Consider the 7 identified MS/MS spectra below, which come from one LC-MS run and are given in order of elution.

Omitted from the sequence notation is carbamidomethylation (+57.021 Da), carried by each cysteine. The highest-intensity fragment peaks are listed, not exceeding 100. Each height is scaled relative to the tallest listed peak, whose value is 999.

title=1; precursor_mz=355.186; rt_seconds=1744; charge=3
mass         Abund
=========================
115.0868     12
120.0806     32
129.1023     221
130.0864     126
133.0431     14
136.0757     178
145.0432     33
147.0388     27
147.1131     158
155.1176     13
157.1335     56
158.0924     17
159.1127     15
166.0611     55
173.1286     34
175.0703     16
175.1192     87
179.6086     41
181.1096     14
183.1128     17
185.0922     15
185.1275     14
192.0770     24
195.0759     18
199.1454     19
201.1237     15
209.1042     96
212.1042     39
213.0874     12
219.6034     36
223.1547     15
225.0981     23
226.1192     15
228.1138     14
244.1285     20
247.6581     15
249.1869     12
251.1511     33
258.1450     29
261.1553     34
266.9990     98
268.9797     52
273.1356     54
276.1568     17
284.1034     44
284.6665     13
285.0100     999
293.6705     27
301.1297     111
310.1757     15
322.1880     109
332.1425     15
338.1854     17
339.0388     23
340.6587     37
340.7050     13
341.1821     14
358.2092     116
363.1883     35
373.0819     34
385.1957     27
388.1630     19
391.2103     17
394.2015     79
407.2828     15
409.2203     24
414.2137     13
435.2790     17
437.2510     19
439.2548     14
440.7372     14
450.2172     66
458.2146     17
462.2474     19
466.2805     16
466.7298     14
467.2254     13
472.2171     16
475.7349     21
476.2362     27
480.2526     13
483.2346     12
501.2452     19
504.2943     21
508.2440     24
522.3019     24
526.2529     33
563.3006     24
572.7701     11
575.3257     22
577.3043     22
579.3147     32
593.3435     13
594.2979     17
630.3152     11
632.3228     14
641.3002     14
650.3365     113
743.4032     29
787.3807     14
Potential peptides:
1. LYHSLSSEK [0.99]
Matched intensity: 27% | Species: Bombyx mori | Order not fixed by the main ion series: none
Annotated peaks:
129.1023,y1-H2O
130.0864,y1-NH3
136.0757,imm Y
147.1131,y1
258.1450,y2-H2O
276.1568,y2
338.1854,internal HSL
363.1883,y3
385.1957,y7-H2O++
388.1630,internal YHS
394.2015,y7++
414.2137,b3
450.2172,y4
466.7298,y8-H2O++
467.2254,y8-NH3++
475.7349,y8++
483.2346,b4-H2O
501.2452,b4
563.3006,y5
632.3228,y6-H2O
650.3365,y6
Likely co-fragmented peptide: IAHLSANPNK/3 at m/z 355.53, with b2 185.1275, y2 261.1553, b3 322.1880, y3 358.2092, b5 522.3019, b6 593.3435, y7 743.4032

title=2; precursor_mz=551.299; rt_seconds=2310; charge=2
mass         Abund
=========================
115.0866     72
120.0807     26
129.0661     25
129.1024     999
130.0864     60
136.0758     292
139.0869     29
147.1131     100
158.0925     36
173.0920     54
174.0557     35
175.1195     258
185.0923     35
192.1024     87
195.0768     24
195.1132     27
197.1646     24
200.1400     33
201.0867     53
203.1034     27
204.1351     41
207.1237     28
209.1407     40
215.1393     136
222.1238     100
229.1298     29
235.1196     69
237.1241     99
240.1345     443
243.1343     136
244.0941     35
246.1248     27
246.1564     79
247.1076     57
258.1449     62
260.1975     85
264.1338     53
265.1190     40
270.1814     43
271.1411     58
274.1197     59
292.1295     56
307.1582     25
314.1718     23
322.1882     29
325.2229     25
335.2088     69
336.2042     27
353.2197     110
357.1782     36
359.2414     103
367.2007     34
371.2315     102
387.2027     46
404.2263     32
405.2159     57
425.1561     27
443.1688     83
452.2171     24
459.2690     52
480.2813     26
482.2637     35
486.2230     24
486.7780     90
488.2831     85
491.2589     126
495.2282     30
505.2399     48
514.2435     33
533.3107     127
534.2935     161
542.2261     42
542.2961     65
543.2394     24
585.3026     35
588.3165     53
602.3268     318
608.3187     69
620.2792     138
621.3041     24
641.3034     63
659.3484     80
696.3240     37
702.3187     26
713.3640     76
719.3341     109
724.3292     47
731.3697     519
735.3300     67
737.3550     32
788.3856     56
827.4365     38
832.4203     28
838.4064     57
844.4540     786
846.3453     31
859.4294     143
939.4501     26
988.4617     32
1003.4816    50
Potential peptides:
1. EKLENELAR [0.99]
Matched intensity: 37% | Order not fixed by the main ion series: none
Annotated peaks:
158.0925,y1-NH3
175.1195,y1
229.1298,y2-NH3
240.1345,b2-H2O
246.1564,y2
258.1449,b2
314.1718,internal ELA
353.2197,b3-H2O
357.1782,internal LEN
359.2414,y3
371.2315,b3
482.2637,b4-H2O
486.2230,internal LENE
486.7780,y8++
488.2831,y4
542.2961,precursor-H2O++
585.3026,y5-NH3
602.3268,y5
713.3640,y6-H2O
731.3697,y6
844.4540,y7
Likely co-fragmented peptide: VGNLVDSNER/2 at m/z 551.78, with b3 271.1411, y4 505.2399, y6 719.3341, y7 832.4203, y9 1003.4816

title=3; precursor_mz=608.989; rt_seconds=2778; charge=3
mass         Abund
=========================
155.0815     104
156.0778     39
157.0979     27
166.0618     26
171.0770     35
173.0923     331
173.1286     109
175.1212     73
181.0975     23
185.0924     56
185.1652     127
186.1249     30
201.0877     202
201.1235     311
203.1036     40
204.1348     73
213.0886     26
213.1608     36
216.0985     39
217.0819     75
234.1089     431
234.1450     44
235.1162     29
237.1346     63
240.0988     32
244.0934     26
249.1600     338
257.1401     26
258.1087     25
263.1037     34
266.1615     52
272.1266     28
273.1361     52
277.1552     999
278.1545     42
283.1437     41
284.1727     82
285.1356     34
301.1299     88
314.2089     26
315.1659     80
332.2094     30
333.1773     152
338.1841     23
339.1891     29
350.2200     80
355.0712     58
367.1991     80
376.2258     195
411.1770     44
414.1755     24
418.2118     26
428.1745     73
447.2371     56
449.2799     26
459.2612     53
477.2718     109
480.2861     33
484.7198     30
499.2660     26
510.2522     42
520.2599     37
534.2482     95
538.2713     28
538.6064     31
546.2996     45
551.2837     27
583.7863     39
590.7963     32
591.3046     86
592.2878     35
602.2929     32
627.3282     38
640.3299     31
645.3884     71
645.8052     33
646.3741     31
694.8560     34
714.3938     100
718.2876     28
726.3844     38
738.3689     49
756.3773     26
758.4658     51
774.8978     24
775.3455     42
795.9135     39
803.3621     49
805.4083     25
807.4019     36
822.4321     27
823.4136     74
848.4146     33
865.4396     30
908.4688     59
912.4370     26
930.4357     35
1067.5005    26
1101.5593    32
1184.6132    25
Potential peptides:
1. LVHYQDSSHIVVYHK [0.90]
Matched intensity: 14% | Species: Bombyx mori | Order not fixed by the main ion series: L1-V2, H14-K15
Annotated peaks:
185.1652,a2
213.1608,b2
257.1401,b4++
266.1615,y2-H2O
284.1727,y2
332.2094,b3-H2O
350.2200,b3
447.2371,y3
534.2482,b9++
538.2713,y13+++
538.6064,y13+++ M+1
546.2996,y4
590.7963,b10++
640.3299,b11++
738.3689,y12++
756.3773,b6
758.4658,y6
912.4370,b8-H2O
930.4357,b8
1067.5005,b9
1184.6132,y10

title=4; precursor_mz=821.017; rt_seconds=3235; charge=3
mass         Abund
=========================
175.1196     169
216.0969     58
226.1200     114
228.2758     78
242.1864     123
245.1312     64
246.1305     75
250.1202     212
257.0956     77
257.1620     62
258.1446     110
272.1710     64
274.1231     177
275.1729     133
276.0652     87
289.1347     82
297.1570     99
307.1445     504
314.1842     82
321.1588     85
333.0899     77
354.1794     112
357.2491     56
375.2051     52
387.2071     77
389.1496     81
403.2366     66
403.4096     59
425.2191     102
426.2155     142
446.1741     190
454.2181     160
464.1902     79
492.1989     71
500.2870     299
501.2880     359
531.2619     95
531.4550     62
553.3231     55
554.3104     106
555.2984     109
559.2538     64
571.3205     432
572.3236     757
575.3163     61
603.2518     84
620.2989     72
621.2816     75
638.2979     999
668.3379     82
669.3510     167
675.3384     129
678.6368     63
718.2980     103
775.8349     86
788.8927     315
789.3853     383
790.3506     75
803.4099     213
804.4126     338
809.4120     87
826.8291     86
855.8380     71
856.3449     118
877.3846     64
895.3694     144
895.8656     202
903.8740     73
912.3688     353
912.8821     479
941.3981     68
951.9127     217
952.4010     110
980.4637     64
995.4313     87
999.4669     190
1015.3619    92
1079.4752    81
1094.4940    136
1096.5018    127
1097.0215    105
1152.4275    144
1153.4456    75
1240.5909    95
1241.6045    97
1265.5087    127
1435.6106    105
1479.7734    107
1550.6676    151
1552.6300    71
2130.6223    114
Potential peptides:
1. LCDGILHCHDRSDEDPSFCK [0.99]
Matched intensity: 30% | Species: Bombyx mori | Order not fixed by the main ion series: L1-C2, C8-D13, E14-D15, P16-S17, C19-K20
Annotated peaks:
246.1305,a2
274.1231,b2
289.1347,y2-H2O
307.1445,y2
333.0899,internal CDG
389.1496,b3
446.1741,b4
454.2181,y3
531.2619,a5
559.2538,b5
621.2816,y5-NH3
638.2979,y5
790.3506,b13++
809.4120,b7
826.8291,y13++
895.3694,y14++
895.8656,y14++ M+1
903.8740,b15-NH3++
912.3688,b15++
951.9127,y15++
952.4010,b16-NH3++
995.4313,b17-H2O++

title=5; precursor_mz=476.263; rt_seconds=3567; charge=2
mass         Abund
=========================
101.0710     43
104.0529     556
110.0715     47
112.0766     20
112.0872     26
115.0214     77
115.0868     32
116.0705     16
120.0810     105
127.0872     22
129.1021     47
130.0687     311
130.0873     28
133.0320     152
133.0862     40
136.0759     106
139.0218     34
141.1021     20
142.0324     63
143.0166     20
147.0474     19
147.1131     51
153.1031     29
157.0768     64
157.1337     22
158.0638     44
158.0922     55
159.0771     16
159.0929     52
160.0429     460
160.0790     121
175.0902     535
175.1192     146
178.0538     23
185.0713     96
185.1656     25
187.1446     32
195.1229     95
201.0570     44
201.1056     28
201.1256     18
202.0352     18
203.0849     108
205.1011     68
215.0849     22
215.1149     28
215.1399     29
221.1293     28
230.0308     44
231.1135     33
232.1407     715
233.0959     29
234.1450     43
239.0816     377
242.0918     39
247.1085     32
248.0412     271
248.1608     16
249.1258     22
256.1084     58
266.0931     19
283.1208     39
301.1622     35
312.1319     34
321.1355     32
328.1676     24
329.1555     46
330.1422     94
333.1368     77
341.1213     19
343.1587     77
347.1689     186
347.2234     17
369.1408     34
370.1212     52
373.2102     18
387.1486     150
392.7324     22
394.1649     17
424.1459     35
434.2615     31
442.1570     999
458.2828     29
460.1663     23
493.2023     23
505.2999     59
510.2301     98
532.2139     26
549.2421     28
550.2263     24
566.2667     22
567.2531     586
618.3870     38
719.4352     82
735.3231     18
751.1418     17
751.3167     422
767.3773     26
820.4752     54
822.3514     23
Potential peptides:
1. MTTLASLSK [0.90]
Matched intensity: 12% | Species: Bombyx mori | Order not fixed by the main ion series: S6-L7
Annotated peaks:
104.0529,imm M
129.1021,y1-H2O
130.0873,y1-NH3
147.1131,y1
205.1011,a2
215.0849,b2-H2O
233.0959,b2
234.1450,y2
434.2615,y4
505.2999,y5
618.3870,y6
719.4352,y7
820.4752,y8

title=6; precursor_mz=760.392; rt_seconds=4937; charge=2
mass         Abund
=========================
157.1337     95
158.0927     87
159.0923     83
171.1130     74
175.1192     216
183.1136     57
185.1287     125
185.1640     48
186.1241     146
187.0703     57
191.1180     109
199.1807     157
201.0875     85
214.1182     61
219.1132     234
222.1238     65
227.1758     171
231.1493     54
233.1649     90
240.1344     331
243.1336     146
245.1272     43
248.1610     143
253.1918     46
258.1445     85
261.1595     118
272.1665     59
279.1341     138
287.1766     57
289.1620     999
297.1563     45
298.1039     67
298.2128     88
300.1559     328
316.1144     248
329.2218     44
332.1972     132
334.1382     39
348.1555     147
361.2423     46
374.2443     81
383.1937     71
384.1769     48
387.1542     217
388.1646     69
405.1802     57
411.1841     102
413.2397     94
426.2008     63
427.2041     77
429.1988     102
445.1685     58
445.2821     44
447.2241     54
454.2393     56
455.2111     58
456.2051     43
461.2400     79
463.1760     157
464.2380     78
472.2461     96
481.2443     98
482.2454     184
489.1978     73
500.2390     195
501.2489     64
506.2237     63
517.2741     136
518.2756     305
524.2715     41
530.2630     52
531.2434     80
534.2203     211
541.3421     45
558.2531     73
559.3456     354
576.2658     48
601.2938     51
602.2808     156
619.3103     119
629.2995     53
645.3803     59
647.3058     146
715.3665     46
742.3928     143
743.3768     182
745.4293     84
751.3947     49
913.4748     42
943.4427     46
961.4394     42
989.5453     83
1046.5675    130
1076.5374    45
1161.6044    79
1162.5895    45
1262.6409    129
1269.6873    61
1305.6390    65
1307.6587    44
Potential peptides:
1. EKTDGPFWPTLTK [0.99]
Matched intensity: 17% | Species: Bombyx mori | Order not fixed by the main ion series: E1-K2, P6-F7, P9-T10, T12-K13
Annotated peaks:
159.0923,imm W
240.1344,b2-H2O
248.1610,y2
258.1445,b2
361.2423,y3
456.2051,b4-H2O
531.2434,b5
541.3421,y5-H2O
559.3456,y5
745.4293,y6
751.3947,precursor-H2O++
943.4427,b8-H2O
961.4394,b8
989.5453,y8
1046.5675,y9
1161.6044,y10
1262.6409,y11

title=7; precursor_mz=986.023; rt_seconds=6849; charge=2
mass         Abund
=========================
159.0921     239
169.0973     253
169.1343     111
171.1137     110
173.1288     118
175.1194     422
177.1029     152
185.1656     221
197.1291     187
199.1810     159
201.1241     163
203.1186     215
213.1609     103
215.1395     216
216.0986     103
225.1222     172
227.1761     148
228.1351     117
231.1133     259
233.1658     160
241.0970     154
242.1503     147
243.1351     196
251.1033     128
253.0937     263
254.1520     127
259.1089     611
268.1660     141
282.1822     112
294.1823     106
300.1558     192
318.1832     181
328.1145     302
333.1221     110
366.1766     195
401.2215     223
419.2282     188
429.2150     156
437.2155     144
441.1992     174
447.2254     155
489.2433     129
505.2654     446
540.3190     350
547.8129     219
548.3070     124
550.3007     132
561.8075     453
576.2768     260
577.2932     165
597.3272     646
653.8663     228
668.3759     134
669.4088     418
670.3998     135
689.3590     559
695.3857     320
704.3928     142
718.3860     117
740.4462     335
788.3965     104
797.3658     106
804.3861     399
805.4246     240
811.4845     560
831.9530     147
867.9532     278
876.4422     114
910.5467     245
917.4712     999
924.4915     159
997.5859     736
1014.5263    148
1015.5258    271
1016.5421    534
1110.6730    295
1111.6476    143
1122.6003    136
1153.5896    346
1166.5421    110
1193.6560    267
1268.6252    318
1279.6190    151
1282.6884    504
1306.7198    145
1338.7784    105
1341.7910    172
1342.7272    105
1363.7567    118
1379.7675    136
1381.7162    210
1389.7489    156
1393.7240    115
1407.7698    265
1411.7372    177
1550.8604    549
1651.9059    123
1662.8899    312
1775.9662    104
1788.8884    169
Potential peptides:
1. ELGFIEPAVVQSMYIFK [0.90]
Matched intensity: 13% | Order not fixed by the main ion series: E1-L2, P7-V9, V10-Q11, S12-I15, F16-K17
Annotated peaks:
215.1395,a2
225.1222,b2-H2O
243.1351,b2
294.1823,y2
300.1558,b3
419.2282,a4
429.2150,b4-H2O
447.2254,b4
689.3590,b6
788.3965,y6
1015.5258,y8
1282.6884,y11
1393.7240,y12-H2O
1411.7372,y12

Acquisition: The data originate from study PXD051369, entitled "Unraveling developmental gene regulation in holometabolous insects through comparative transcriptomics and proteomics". The sample derives from Bombyx mori. Conditions of this sample: material: whole animal; time: egg, freshly laid (white); stage: egg. enzyme=trypsin. How were the spectra acquired? On Orbitrap Exploris 480, using HCD.